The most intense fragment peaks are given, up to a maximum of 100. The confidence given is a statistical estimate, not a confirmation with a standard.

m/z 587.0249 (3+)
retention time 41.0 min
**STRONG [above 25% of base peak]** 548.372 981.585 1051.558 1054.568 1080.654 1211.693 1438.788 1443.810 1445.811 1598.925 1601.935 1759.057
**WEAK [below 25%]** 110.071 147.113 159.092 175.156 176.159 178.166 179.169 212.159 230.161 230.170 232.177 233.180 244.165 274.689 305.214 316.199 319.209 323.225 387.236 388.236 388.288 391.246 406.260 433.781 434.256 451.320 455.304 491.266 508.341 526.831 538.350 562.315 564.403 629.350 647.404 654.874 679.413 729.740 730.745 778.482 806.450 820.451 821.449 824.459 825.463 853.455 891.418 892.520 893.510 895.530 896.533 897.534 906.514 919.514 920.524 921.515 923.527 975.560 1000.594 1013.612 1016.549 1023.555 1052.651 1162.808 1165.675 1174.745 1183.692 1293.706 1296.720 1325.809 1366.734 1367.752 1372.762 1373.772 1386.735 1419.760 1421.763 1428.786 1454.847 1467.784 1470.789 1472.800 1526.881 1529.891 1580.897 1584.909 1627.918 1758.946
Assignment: (+304.21)-EK(+304.21)DVMPK(+304.21)
Chance of being right: 99%
Next best: none found
PTMs: a TMTpro tag on the N-terminus, a TMTpro tag on K2 and a TMTpro tag on K7 | Monoisotopic mass: 1758.0531 Da | Precursor error: -0.1 ppm | Explained intensity: 33% | Organism: Rattus norvegicus | Precursor neutral mass: 1758.053 Da
Annotation: 451.32 = y1 | 548.37 = y2 | 274.69 = y2^2+ | 679.41 = y3 | 778.48 = y4 | 893.51 = y5 | 1325.81 = y6 | 434.26 = b1 | 433.78 = b2^2+ | 981.59 = b3 | 1080.65 = b4 | 1211.69 = b5 | 654.87 = b6^2+ | 406.26 = a1 | 1183.69 = a5 | 1759.06 = precursor | 647.40 = int. K(+304.21)DV | 305.21 = cleaved tag

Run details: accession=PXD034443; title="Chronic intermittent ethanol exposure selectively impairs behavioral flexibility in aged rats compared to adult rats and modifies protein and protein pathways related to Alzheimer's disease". The sample was prepared from Rattus norvegicus. Sample conditions: material: hippocampus; time: aged (70 weeks old at start); tmt mix: ethanol gavage and water gavage rats; fraction: 17. The protease here was trypsin. Measurements were performed with Q Exactive HF as the instrument.